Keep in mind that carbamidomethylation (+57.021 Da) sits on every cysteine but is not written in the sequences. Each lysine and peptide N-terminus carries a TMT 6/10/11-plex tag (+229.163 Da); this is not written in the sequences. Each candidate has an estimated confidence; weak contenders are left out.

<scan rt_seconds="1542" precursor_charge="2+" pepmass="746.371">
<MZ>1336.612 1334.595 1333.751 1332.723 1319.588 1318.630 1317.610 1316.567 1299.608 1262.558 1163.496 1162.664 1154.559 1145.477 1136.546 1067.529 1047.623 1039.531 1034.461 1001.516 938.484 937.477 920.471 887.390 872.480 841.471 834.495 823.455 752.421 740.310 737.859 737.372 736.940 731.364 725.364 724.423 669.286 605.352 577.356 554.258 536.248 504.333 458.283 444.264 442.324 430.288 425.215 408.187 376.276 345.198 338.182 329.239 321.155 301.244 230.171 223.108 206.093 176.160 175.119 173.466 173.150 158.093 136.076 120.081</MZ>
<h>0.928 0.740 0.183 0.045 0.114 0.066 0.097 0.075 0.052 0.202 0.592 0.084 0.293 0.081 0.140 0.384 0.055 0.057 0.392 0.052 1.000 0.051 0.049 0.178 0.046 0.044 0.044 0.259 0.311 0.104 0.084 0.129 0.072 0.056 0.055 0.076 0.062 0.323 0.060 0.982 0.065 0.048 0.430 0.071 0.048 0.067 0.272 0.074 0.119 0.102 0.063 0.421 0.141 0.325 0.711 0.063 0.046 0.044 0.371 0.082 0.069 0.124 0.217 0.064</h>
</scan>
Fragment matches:
  175.119 y1 +R
  338.182 y2 +Y
  425.215 y3 +S
  554.258 y4 +E
  669.286 y5 +D
  887.390 y7 +FA
  1034.461 y8 +F
  1163.496 y9 +E
  329.239 b1 +V
  458.283 b2 +E
  605.352 b3 +F
  752.421 b4 +F
  823.455 b5 +A
  938.484 b6 +D
  1067.529 b7 +E
  1154.559 b8 +S
  158.093 y1-NH3
  321.155 y2-NH3
  408.187 y3-NH3
  536.248 y4-H2O
  920.471 b6-H2O
  1136.546 b8-H2O
  1299.608 b9-H2O
  301.244 a1
  430.288 a2
  577.356 a3
  724.423 a4
  1039.531 a7
  737.372 p-H2O^2+
  737.859 p-NH3^2+
  120.081 imm. F
  136.076 imm. Y
  230.171 intact tag
Hits: {"VEFFADESYR": 0.99}
Elemental formula: C66[13C]4H99N14[15N]O21
Calculated monoisotopic mass: 1490.7244 Da
Explained intensity: 69%
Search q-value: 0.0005
Protein match: Pherophorin domain-containing protein (CHLRE_06g299150v5, A0A2K3DQU3)
Precursor neutral mass: 1490.727 Da
Residues the ladder does not order: none

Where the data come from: Sample source (organism): Chlamydomonas reinhardtii. Sample details: material: extracellular vesicles from culture medium. Proteins were cut into peptides with trypsin. Instrument: Orbitrap Fusion; fragmentation: HCD.